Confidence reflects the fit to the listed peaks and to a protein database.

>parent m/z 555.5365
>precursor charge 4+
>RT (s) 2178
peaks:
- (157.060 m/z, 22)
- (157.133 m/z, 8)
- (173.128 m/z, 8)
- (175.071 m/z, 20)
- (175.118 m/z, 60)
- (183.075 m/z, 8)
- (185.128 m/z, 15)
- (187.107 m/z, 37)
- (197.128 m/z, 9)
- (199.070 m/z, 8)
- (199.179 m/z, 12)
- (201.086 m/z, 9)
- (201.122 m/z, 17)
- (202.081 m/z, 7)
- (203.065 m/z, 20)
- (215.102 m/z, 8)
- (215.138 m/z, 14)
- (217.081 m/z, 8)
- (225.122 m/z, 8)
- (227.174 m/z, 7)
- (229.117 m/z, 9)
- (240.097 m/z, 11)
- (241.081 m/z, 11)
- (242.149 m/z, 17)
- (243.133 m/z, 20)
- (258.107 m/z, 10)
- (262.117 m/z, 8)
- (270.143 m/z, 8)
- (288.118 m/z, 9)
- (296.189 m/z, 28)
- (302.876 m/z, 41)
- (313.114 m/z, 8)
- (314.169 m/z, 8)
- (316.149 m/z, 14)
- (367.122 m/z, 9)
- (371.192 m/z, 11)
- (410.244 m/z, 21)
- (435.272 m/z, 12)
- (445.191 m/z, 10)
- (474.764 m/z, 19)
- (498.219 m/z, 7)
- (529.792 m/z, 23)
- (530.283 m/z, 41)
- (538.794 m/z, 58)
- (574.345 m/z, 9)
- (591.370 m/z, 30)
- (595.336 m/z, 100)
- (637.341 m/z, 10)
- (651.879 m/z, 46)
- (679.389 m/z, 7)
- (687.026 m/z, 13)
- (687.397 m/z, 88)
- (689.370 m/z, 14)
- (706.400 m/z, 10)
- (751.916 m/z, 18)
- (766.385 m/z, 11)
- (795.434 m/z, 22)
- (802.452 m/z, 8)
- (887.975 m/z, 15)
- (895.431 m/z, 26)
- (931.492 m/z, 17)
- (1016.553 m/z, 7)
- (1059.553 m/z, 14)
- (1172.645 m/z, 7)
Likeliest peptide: SDLEANSEALIQEIDFLRR (99%)
PTMs: none | Chemical formula: C95H155N27O34 | Calculated mass: 2218.1230 Da | Precursor error: -2.7 ppm | Matched intensity: 78% | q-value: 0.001 | Neutral mass: 2218.117 Da
Fragment matches: {"y9++": 595.336, "y11++": 687.397, "y1+": 175.118, "y8++": 538.794, "y10++": 651.879, "y8-NH3++": 530.283, "y4+": 591.370, "y4++": 296.189, "y8-H2O++": 529.792, "y13++": 795.434, "y6++": 410.244, "b2+": 203.065, "internal LE": 243.133, "a2+": 175.071, "y7++": 474.764, "y12++": 751.916, "y7-NH3+": 931.492, "internal IQ": 242.149, "internal DL-CO": 201.122, "y15++": 887.975, "internal AL": 185.128, "y8-NH3+": 1059.553, "internal LE-CO": 215.138, "b3+": 316.149, "y5-NH3+": 689.370, "internal LI-CO": 199.179, "internal QE-H2O": 240.097, "internal IQE": 371.192, "b4+": 445.191, "internal QE": 258.107, "y5+": 706.400, "internal SEA": 288.118, "internal EA": 201.086, "internal DL": 229.117, "y4-NH3+": 574.345, "y6-NH3+": 802.452, "internal AL-CO": 157.133, "internal LEA": 314.169, "internal LE-H2O": 225.122, "internal SE-H2O": 199.070, "internal SE": 217.081, "internal EA-H2O": 183.075, "y9-NH3+": 1172.645, "b5-H2O+": 498.219, "internal LI": 227.174, "internal NS": 202.081}

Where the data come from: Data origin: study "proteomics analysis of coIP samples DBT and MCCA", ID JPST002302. Organism of origin: Mus musculus. Sample conditions: genotype: wild type; treatment: anti-MCCA antibody pull-down. The digestion used trypsin. The fragmentation method was HCD, and the measurements were made on Q Exactive.